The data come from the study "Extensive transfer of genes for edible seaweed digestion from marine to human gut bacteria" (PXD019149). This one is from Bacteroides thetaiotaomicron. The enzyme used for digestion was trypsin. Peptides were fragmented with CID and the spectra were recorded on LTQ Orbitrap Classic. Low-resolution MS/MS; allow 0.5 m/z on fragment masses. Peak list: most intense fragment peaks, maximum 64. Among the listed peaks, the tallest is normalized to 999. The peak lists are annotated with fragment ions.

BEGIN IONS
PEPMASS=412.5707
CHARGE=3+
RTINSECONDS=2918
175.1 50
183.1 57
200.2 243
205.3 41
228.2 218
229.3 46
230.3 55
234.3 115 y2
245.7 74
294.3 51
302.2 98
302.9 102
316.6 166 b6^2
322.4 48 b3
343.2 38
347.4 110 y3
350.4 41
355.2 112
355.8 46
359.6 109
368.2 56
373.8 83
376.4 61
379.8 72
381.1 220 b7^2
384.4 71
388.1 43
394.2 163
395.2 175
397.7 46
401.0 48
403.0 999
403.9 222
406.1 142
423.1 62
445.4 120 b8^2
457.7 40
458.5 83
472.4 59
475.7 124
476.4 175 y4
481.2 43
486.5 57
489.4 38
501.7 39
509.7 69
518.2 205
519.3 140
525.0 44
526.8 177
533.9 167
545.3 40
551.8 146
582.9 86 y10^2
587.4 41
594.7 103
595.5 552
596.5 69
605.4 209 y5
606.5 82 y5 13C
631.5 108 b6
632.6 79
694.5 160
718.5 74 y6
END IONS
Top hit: ALHPVLEELSK (prob. 0.99)
Mods: none
Chemical formula: C56H94N14O17
Calculated monoisotopic mass: 1234.6921 Da
Share of listed intensity explained: 20%
Bond coverage: 7 of 10
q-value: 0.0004
Organism: Bacteroides thetaiotaomicron
Precursor neutral mass: 1234.690 Da
Order taken from the database: L2-H3, P4-V5, S10-K11